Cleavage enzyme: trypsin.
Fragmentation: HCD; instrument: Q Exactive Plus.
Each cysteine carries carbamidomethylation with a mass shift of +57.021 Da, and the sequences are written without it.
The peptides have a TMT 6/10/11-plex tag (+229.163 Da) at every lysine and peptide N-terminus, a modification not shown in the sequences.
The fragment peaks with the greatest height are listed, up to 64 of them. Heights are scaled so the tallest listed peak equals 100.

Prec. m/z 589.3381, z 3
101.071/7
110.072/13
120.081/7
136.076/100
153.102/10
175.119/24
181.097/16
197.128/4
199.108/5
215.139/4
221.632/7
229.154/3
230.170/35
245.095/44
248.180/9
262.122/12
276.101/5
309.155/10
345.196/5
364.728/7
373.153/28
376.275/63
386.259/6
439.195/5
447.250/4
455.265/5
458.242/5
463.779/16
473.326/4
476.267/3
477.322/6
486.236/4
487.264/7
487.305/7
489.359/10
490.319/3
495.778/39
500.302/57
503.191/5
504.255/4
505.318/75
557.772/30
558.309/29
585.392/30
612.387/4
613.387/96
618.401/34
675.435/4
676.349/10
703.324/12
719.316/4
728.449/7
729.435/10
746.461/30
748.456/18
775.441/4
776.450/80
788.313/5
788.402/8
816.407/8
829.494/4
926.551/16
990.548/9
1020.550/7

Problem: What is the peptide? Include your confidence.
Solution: GVNIYPM[+15.9949]QIEK [0.99]

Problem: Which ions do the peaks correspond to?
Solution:
101.07	Q immonium
136.08	Y immonium
230.17	intact tag
245.10	int(PM[+15.9949])
276.10	int(M[+15.9949]Q)
364.73	y4-H2O++
373.15	int(PM[+15.9949]Q)
376.28	y1+
386.26	b2+
447.25	y5++
463.78	y6-CH4SO++
486.24	int(PM[+15.9949]QI)
487.26	y6-NH3++
487.31	y2-H2O+
495.78	y6++
500.30	b3+
505.32	y2+
585.39	a4+
613.39	b4+
618.40	y3+
728.45	y4-H2O+
729.44	y4-NH3+
746.46	y4+
748.46	a5+
776.45	b5+
829.49	y5-CH4SO+
926.55	y6-CH4SO+
990.55	y6+

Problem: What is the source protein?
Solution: Phenylacetate-coenzyme A ligase (E8L03_17220, A0ABX6NKJ6), residues 333 to 343 (other genes whose proteins hold it: 1).

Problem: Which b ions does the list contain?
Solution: b2, b3, b4 and b5.